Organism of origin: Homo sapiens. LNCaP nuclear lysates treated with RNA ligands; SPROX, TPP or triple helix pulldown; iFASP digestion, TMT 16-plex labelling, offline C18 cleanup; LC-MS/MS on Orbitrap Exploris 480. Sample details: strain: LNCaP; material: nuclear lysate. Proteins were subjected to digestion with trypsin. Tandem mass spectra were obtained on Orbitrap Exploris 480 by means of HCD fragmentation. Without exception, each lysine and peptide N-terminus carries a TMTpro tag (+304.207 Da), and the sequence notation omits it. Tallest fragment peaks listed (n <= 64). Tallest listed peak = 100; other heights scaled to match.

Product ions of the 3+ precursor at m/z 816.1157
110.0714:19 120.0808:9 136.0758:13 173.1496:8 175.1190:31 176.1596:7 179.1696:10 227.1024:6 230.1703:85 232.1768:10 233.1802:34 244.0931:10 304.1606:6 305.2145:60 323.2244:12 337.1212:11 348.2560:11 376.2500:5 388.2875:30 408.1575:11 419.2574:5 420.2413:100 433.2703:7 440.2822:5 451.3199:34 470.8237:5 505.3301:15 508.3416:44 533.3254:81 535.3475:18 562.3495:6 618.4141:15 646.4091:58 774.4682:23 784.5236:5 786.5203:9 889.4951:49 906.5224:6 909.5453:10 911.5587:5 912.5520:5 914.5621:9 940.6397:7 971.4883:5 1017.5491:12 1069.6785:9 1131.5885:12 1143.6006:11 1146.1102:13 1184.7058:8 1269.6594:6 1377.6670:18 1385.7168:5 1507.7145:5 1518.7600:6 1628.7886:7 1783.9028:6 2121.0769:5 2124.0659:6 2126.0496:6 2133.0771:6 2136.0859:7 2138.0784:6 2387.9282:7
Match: DLIQDQNMDEKGK (99%)
Modified residues: only the fixed ones
Chemical formula: C86[13C]21H179N21[15N]6O34S
Calculated monoisotopic mass: 2445.3355 Da
Error: -4.2 ppm
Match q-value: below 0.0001
Protein match: Pinin (PNN, Q9H307)
Organism: Homo sapiens
Stretches of unproven order: none
Fragment ions: {"420.2413": "b1", "533.3254": "b2", "305.2145": "cleaved tag", "646.4091": "b3", "889.4951": "b5", "508.3416": "y2", "451.3199": "y1", "774.4682": "b4", "535.3475": "y4++", "1377.6670": "b9", "505.3301": "a2", "618.4141": "a3", "1131.5885": "b7", "1017.5491": "b6", "244.0931": "internal QD", "1069.6785": "y4", "1184.7058": "y5", "940.6397": "y3", "1783.9028": "y10-NH3", "562.3495": "internal EK", "470.8237": "y3++"}